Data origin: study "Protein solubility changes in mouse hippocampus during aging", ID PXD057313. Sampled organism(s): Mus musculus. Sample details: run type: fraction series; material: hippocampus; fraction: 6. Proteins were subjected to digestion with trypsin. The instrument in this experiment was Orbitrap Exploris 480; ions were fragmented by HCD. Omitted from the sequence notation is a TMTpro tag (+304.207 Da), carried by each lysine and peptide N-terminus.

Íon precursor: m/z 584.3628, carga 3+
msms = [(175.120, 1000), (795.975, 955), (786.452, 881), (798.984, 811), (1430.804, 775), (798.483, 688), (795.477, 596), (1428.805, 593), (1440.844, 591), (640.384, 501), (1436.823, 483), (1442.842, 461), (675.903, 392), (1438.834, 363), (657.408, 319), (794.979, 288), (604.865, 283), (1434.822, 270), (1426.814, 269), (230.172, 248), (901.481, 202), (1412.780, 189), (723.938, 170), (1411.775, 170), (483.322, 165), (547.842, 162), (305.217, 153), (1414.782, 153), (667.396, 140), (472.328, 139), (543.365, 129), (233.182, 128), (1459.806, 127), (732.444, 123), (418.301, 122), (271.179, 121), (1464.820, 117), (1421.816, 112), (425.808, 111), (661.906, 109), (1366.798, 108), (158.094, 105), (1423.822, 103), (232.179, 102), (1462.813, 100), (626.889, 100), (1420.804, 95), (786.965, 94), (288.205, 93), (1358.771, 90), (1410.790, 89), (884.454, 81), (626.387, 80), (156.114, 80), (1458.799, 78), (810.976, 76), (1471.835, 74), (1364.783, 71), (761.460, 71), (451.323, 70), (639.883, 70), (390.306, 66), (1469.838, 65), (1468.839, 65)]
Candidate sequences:
- LKDENAALIR (confident)
Bond coverage: 9 of 9 | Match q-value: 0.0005 | Source protein: Protein phosphatase 1 regulatory subunit 12C (Ppp1r12c, Q3UMT1) | Protein positions: 766-775 | Protein's organism: Mus musculus | Observed mass: 1750.067 Da
Fragment matches: 158.094 y1-17 | 175.120 y1 | 271.179 y2-17 | 288.205 y2 | 305.217 whole tag | 390.306 a1 | 418.301 b1 | 425.808 b2^2 | 472.328 y4 | 483.322 b3^2 | 543.365 y5 | 547.842 b4^2 | 604.865 b5^2 | 640.384 b6^2 | 657.408 y6 | 667.396 y9^2 | 675.903 b7^2 | 723.938 b8-17^2 | 732.444 b8^2 | 786.452 y7 | 884.454 y8-17 | 901.481 y8